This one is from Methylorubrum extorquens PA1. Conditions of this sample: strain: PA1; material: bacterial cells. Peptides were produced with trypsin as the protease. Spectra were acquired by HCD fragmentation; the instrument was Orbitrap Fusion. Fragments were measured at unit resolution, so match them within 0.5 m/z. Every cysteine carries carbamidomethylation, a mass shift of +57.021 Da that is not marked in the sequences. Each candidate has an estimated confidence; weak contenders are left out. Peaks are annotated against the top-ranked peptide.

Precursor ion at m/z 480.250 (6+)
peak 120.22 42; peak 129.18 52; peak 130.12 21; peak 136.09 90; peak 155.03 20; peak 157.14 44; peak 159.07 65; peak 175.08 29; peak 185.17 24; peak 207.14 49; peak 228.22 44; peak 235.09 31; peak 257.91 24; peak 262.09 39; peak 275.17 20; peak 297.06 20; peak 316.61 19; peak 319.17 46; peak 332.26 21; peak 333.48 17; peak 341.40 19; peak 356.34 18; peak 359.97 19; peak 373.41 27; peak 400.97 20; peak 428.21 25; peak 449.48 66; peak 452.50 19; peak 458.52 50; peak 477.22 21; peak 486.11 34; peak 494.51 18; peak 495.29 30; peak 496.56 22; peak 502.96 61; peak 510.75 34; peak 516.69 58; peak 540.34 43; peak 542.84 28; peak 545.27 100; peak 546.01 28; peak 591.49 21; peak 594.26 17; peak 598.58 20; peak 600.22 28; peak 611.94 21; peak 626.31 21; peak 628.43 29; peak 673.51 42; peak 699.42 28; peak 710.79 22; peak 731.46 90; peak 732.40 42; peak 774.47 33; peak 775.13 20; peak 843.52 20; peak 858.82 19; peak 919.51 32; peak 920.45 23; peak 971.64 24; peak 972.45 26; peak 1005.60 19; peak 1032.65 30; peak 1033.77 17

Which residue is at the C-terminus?
The residue is lysine (K).

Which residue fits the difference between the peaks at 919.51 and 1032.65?
Peak-to-peak difference 113.14; matches leucine or isoleucine (L/I), residue mass 113.08.

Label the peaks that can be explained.
imm F (120.22); y1-H2O (129.18); imm Y (136.09); a2 (207.14); b2 (235.09); y2 (275.17); y3 (332.26); y4 (495.29); y13^3 or b10^2 (516.69); y14^3 (540.34); y9^2 (542.84); y11^2 (673.51); y13^2 (774.47); y7 (843.52); b9 (919.51); b9 13C (920.45); y8 (971.64); b10 (1032.65); b10 13C (1033.77)

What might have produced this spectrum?
* AYATGPDKDLLLASDFNIKNPHYGQK: 0.99